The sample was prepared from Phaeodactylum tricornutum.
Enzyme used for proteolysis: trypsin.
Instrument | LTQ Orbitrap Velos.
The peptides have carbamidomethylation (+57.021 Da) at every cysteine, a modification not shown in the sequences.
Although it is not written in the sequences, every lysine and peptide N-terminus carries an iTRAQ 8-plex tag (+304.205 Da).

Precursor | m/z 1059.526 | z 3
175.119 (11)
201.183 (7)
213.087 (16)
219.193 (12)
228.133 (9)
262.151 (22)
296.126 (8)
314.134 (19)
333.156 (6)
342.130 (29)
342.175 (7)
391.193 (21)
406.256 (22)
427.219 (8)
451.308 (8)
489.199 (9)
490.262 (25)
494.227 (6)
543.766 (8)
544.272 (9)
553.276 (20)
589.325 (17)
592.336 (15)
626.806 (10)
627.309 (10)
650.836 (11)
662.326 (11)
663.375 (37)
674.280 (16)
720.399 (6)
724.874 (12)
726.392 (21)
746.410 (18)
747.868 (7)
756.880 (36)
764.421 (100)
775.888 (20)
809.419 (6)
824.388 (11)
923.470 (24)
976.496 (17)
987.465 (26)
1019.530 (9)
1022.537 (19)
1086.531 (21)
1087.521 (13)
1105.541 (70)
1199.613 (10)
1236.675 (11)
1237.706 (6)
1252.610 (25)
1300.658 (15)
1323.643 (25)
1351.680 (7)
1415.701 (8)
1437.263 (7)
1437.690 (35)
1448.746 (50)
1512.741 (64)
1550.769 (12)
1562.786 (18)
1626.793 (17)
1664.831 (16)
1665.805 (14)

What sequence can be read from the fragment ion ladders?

Precursor m/z 1059.526, charge 3+, neutral mass 3175.556 Da.

Stepping through the y ions from the C-terminus, beginning from water plus a proton (19.018):
y1 175.119: +156.101 = R
y2 262.151: +87.032 = S
y3 391.193: +129.042 = E
y4 490.262: +99.069 = V
y5 589.325: +99.063 = V
y6 726.392: +137.067 = H
y8 987.465: +261.073 = a gap that could be C(+57.02) + T, or M(+15.99) + N
y9 1086.531: +99.066 = V
y10 1199.613: +113.082 = L/I
y11 1300.658: +101.045 = T
y12 1415.701: +115.043 = D
y13 1512.741: +97.040 = P
y14 1626.793: +114.052 = N
The whole peptide (MH+) lies 1549.77 above the last y ion, matching residues not identified by this step

The b ions, taken from the N-terminus, build up from a proton (1.007):
b1 406.256: +405.249 = T with the terminal +304.21
b2 592.336: +186.080 = W
b3 663.375: +71.039 = A
b4 764.421: +101.046 = T
b6 976.496: +212.075 = a gap that could be D + P
b7 1105.541: +129.045 = E
b8 1252.610: +147.069 = F
b9 1323.643: +71.033 = A
b10 1437.690: +114.047 = N
b11 1550.769: +113.079 = L/I
b12 1664.831: +114.062 = N

Sequence with mass gaps: TWAT<212.075>EFANLNPDTLV<261.073>HVVESR. Each L may be isoleucine.

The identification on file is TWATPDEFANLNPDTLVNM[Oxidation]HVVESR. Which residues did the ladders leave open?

PD weighs 212.080, for the gap of 212.075.
NM[Oxidation] weighs 261.078, for the gap of 261.073.
Total: 3175.555 Da calculated, 3175.556 Da from the precursor.

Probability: 99%
Fragment matches: 764.42 (b4), 1105.54 (b7), 1512.74 (y13), 1448.75 (y13-CH4SO), 663.38 (b3), 756.88 (y13^2+), 1437.69 (b10), 342.13 (internal PDE), 987.47 (y8), 1323.64 (b9), 1252.61 (b8), 490.26 (y4), 923.47 (y8-CH4SO), 406.26 (b1), 262.15 (y2), 391.19 (y3), 1086.53 (y9), 726.39 (y6), 314.13 (internal TPD), 1022.54 (y9-CH4SO), 1562.79 (y14-CH4SO), 746.41 (b4-H2O), 976.50 (b6), 1626.79 (y14), 589.33 (y5), 1664.83 (b12), 674.28 (internal PDEFAN), 213.09 (internal PD), 592.34 (b2), 1300.66 (y11), 1087.52 (b7-H2O), 724.87 (y13-CH4SO^2+), 1550.77 (b11), 650.84 (y11^2+), 175.12 (y1), 1199.61 (y10), 489.20 (internal PDEF), 544.27 (y9^2+ M+1), 228.13 (internal NL), 543.77 (y9^2+), 1415.70 (y12), 427.22 (internal PDTL), 747.87 (y13-H2O^2+), 342.18 (internal NLN), 809.42 (y7-CH4SO), 333.16 (internal FAN)